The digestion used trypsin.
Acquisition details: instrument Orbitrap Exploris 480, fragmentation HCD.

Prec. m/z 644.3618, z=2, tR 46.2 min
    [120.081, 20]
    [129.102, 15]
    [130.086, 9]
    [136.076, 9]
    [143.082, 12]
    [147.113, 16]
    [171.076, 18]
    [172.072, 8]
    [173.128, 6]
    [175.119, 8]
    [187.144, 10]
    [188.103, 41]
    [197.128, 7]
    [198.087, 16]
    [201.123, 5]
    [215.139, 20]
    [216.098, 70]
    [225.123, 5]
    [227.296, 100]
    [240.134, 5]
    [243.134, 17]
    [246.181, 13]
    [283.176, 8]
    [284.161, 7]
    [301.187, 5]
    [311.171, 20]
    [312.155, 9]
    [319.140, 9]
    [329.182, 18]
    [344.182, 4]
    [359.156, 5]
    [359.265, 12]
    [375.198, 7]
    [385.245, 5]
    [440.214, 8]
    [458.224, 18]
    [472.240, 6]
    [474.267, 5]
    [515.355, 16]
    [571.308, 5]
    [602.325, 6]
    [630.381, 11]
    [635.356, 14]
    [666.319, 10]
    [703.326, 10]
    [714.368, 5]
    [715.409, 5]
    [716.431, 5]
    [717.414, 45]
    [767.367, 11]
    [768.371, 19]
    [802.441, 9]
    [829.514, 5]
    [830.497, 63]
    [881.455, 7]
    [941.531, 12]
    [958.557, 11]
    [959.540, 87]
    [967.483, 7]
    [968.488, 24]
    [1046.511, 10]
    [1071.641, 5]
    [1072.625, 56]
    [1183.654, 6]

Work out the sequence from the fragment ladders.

Precursor (2+) at m/z 644.3618: neutral mass 1286.709 Da.

The y-ion series, read from the C-terminus, with a start of 19.018 (water plus a proton):
y1 147.113: +128.095 = K
y2 246.181: +99.068 = V
y3 359.265: +113.084 = L/I
y(n) 515.355: +156.090 = possibly R, or G + V
y(n) 630.381: +115.026 = a mass that would fit D
y(n) 717.414: +87.033 = S
y(n) 830.497: +113.083 = L/I
y(n) 959.540: +129.043 = E
y(n) 1072.625: +113.085 = L/I
Going from the last y ion to the whole peptide (MH+): 215.09 = possibly N + T, or Q + S

Beginning at a proton (1.007), read the b ions from the N-terminus:
b2 216.098: +215.091 = possibly N + T, or Q + S
b3 329.182: +113.084 = L/I
b4 458.224: +129.042 = E
b5 571.308: +113.084 = L/I

Together the steps give [215.091 Da]LELS[115.026 Da][156.090 Da]LVK, with each open stretch written as its mass. L = Leu or Ile.

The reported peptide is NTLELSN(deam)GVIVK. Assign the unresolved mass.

- NT: calculated 215.091, observed 215.091
- N(deam): calculated 115.027, observed 115.026
- GV: calculated 156.090, observed 156.090
Its calculated mass is 1286.708 Da, and the precursor gives 1286.709.

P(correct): 0.99
Ions assigned:
* 959.540 = y9+
* 216.098 = b2+
* 830.497 = y8+
* 1072.625 = y10+
* 717.414 = y7+
* 188.103 = a2+
* 215.139 = int. TL
* 311.171 = b3-H2O+
* 458.224 = b4+
* 329.182 = b3+
* 243.134 = int. LE
* 147.113 = y1+
* 198.087 = b2-H2O+
* 515.355 = y5+
* 129.102 = y1-H2O+
* 635.356 = precursor-H2O++
* 246.181 = y2+
* 941.531 = y9-H2O+
* 359.265 = y3+
* 630.381 = y6+
* 187.144 = int. TL-CO
* 130.086 = y1-NH3+
* 312.155 = b3-NH3+
* 440.214 = b4-H2O+
* 197.128 = int. TL-H2O
* 173.128 = int. LS-CO
* 201.123 = int. LS
* 571.308 = b5+
* 301.187 = a3+
* 225.123 = int. LE-H2O
* 359.156 = int. SN(deam)GV
* 344.182 = int. TLE